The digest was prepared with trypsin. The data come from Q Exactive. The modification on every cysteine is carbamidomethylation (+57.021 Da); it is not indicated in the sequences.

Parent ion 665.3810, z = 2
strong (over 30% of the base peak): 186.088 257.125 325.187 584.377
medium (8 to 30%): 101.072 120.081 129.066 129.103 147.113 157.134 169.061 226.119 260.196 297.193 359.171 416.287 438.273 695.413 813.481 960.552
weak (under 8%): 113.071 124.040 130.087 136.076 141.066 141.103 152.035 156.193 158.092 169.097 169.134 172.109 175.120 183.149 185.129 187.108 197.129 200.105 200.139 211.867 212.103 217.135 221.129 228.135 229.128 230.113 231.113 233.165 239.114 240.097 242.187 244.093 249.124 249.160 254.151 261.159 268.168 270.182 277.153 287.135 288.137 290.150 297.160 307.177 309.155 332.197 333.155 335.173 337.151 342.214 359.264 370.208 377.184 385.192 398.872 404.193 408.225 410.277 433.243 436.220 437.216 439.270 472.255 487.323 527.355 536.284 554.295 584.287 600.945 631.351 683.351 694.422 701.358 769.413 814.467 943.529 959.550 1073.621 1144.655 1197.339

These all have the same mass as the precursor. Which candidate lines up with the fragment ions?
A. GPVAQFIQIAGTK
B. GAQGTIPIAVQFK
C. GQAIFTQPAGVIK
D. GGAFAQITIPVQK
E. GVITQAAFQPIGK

Option C: GQAIFTQPAGVIK.

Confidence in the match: confident
Fragment assignments: immonium Q 101.072, immonium F 120.081, int. AG 129.066, y1-H2O 129.103, y1-NH3 130.087, int. PA-CO 141.103, y1 147.113, int. AI-CO 157.134, a2 158.092, b2-NH3 169.061, int. PA 169.097, int. AI 185.129, b2 186.088, int. TQ-H2O 212.103, int. FT-CO 221.129, int. QP 226.119, int. AGV 228.135, a3 229.128, int. TQ 230.113, int. FT-H2O 231.113, int. IF-CO 233.165, b3-H2O 239.114, b3-NH3 240.097, y2-H2O 242.187, int. FT 249.124, b3 257.125, y2 260.196, int. IF 261.159, int. GVI 270.182, int. PAGV 325.187, int. AIF 332.197, a4 342.214, int. FTQ-H2O 359.171, y3 359.264, b4 370.208, int. FTQ 377.184, y4 416.287, int. AIFT 433.243, int. PAGVI 438.273, y5 487.323, y6 584.377, y7-NH3 695.413, y8 813.481, y9-NH3 943.529, y9 960.552, y10 1073.621